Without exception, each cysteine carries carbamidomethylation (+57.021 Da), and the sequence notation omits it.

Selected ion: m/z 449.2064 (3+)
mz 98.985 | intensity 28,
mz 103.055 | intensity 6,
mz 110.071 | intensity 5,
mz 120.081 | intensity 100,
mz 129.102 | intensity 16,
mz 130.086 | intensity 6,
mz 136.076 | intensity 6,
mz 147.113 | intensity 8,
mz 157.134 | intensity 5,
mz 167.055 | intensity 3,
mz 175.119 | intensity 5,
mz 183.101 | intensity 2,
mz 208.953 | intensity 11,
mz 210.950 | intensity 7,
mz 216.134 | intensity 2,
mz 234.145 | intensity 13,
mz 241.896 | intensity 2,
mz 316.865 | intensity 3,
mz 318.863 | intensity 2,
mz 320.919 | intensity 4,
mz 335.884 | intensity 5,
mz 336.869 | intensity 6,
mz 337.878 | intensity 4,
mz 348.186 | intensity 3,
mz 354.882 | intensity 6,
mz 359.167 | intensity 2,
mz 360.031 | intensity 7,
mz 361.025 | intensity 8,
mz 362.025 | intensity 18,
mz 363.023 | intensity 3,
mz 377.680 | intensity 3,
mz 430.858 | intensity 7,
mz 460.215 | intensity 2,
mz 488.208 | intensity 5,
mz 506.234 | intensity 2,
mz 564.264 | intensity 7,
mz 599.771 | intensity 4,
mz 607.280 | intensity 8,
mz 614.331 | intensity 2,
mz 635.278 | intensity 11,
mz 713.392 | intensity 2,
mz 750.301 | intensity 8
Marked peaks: y1 = 147.113 | y2 = 234.145 | y3 = 348.186 | y5 = 564.264 | y10++ = 599.771 | b4 = 506.234 | b5 = 635.278 | y1-H2O = 129.102 | y1-NH3 = 130.086 | y2-H2O = 216.134 | a5 = 607.280 | internal SRD = 359.167 | internal SRDE = 488.208 | immonium F = 120.081
Proposed sequence: FSRDEFDTNSK (99%)
Elemental formula: C57H84N16O22 | Calculated mass: 1344.5946 Da | Mass error: +2.0 ppm | Cleavages seen: 7 of 10 | Neutral mass: 1344.597 Da | Order taken from the database: S2-D4, D7-T8

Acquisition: The sample material stems from Arabidopsis thaliana. Sample details: strain: Col-0; material: roots; treatment: naphthyl acetic acid; dose: 5 µM; time: 3 days after treatment (17 days growth); medium: 0.3x Murashige and Skoog, 1% sucrose, liquid; extract: anti-GFP co-immunoprecipitation of crosslinked microsomes. Proteins were digested with trypsin. Instrument used: Q Exactive.